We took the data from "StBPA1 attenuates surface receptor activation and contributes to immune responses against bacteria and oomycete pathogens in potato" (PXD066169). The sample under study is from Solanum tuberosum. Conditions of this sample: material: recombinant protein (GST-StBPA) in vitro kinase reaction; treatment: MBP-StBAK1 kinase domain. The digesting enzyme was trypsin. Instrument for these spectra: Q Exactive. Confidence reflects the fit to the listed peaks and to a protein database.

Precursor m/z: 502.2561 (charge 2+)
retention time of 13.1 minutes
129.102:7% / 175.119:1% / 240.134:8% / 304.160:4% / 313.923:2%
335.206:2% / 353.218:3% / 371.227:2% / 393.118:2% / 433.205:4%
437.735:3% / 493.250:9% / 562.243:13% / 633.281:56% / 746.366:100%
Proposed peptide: EKLAEEER (99%)
PTMs: none | Molecular formula: C41H70N12O17 | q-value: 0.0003 | Measured neutral mass: 1002.498 Da | Stretches of unproven order: none
Assignments: 175.119 is y1; 304.160 is y2; 433.205 is y3; 562.243 is y4; 633.281 is y5; 746.366 is y6; 437.735 is y7++; 371.227 is b3; 240.134 is b2-H2O; 353.218 is b3-H2O; 493.250 is precursor-H2O++